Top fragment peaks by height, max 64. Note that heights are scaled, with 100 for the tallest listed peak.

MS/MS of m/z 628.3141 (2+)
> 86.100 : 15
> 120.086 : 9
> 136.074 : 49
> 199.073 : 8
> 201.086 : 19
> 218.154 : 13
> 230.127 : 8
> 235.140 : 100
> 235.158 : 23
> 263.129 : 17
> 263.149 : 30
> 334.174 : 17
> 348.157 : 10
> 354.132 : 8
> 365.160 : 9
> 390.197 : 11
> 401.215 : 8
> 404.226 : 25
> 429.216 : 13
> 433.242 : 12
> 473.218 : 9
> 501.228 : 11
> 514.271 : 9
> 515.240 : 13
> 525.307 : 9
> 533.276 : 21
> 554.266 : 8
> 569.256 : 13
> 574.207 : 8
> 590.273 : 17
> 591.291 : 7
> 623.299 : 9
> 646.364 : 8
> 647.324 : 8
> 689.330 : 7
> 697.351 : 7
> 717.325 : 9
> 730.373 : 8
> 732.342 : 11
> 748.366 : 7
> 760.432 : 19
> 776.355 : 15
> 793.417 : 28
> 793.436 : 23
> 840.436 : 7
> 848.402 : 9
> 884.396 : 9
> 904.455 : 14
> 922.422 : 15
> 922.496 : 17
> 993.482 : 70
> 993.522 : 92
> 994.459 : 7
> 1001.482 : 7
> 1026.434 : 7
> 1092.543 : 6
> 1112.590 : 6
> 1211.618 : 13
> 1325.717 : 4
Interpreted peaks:
218.154  y(2)
404.226  y(3)
533.276  y(4)
646.364  y(5)
793.417  y(6)
993.522  y(8)
334.174  b(3)
904.455  y(7)-18
235.140  a(2)
348.157  int(AEF)
429.216  int(LEW)
86.100  immonium L/I
136.074  immonium Y
Proposed sequence: YVAEFLEWAK
Conf.: 0.90
Mods: none
Share of listed intensity explained: 42%
Bonds covered: 7 of 9
Precursor neutral mass: 1254.614 Da
Stretches of unproven order: Y1-V2, A9-K10

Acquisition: The sample derives from Homo sapiens. Sample details: material: induced pluripotent stem cells; strain: 32R1-P32. The digesting enzyme was trypsin. MS instrument: TripleTOF 5600.